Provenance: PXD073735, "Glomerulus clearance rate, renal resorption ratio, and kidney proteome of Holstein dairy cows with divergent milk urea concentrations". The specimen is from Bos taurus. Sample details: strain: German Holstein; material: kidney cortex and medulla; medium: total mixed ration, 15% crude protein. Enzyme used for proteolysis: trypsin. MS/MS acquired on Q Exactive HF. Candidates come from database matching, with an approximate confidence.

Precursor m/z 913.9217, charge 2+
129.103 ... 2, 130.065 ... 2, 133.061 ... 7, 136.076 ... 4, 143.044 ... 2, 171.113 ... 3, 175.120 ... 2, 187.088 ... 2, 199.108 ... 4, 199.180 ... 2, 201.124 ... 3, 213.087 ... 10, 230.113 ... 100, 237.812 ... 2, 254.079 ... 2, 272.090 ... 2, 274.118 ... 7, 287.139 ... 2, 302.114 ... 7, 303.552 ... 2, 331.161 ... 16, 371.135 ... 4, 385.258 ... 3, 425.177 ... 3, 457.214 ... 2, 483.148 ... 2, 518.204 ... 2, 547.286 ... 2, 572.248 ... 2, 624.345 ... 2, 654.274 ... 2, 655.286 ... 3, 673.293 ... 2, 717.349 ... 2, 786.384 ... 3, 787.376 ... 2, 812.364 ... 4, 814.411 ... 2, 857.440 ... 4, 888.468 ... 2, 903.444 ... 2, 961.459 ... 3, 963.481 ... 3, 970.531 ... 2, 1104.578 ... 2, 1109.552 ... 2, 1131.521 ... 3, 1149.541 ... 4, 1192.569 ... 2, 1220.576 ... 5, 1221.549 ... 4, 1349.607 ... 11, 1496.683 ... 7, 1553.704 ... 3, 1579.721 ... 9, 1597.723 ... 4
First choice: DWSFYLLSHAEFTPN
Reliability: 0.99
Mods: none | Molecular formula: C87H115N19O25 | Error: -1.3 ppm | Share of listed intensity explained: 73% | Backbone bonds with an ion: 8 of 14 | Neutral mass: 1825.829 Da | Cleavage: one end was not made by the enzyme | Residues the ladder does not order: D1-W2, S3-L6, L7-H9
Ion assignments:
133.06 → y1
136.08 → Imm-Y
171.11 → internal-TP-CO
199.11 → internal-TP
201.12 → internal-LS
213.09 → y2-NH3
230.11 → y2
274.12 → a2
302.11 → b2
331.16 → y3
371.14 → b3-H2O
425.18 → internal-SHAE
518.20 → b4-H2O
812.36 → b6
1131.52 → b9-H2O
1149.54 → b9
1220.58 → b10
1349.61 → b11
1496.68 → b12
1579.72 → b13-H2O
1597.72 → b13